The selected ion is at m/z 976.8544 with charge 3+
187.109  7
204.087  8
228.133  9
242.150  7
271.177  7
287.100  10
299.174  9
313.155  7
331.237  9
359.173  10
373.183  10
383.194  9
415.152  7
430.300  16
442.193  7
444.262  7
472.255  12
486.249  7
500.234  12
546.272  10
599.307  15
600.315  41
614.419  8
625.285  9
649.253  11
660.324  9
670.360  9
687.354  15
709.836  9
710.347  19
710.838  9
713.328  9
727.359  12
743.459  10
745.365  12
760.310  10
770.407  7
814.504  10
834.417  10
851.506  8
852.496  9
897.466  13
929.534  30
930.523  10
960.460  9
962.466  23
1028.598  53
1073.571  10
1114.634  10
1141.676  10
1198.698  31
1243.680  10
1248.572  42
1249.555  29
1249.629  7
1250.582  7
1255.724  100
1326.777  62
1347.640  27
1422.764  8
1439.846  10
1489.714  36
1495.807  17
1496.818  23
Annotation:
y3 +ALK: 331.237
y4 +V: 430.300
y6 +AL: 614.419
y7 +E: 743.459
y8 +A: 814.504
y9 +D: 929.534
y10 +V: 1028.598
y11 +L: 1141.676
y12 +G: 1198.698
y13 +G: 1255.724
y14 +A: 1326.777
y15 +I: 1439.846
b3 +VAG: 228.133
b4 +M: 359.173
b5 +L: 472.255
b6 +Q: 600.315
b7 +S: 687.354
b8 +F: 834.417
b9 +Q: 962.466
b12 +GND: 1248.572
b13 +V: 1347.640
b15 +AA: 1489.714
a5: 444.262
internal LQ: 242.150
internal GND: 287.100
Proposed peptide: VAGMLQSFQGNDVAAIAGGLVDAEALVALK (secure)
Formula: C129H214N34O41S | Theoretical neutral mass: 2927.5426 Da | Precursor error: -0.4 ppm | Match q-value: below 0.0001 | Stretches of unproven order: V1-G3, G10-D12, A25-L26, A28-K30

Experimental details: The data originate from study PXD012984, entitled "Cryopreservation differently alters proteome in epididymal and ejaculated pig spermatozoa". The analysed material came from Sus scrofa domesticus. Recorded for this sample: material: spermatozoa. Digestion was done with trypsin. Mass spectrometer used: TripleTOF 5600.